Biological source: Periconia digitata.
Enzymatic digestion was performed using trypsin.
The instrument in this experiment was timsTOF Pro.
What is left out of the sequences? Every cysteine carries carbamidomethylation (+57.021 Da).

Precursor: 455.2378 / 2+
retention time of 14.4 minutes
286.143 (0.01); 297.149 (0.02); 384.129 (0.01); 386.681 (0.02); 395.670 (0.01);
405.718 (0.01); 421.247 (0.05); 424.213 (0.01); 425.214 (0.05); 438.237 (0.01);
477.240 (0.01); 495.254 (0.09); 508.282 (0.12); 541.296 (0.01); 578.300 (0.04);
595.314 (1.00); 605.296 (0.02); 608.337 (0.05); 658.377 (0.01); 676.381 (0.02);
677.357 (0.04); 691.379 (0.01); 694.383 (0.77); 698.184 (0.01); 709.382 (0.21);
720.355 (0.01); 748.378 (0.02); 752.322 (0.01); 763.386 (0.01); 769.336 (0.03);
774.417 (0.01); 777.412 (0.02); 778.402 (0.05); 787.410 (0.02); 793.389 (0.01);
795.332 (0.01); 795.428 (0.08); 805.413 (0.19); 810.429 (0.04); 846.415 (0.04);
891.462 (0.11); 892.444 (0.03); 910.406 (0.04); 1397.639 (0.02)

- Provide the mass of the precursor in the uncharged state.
  Taking the proton mass 1.00728 off the m/z and then multiplying by 2 gives 908.461 Da.

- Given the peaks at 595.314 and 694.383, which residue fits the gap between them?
  Spacing 99.069 -> valine (V), residue mass 99.068.

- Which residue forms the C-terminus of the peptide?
  Arginine [R].

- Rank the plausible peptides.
  NTVSSFVR
Posterior probability: 99%
Also possible: nothing close

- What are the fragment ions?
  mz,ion
508.282,y4
578.300,y5-17
595.314,y5
676.381,y6-18
677.357,y6-17
694.383,y6
777.412,y7-18
778.402,y7-17
795.428,y7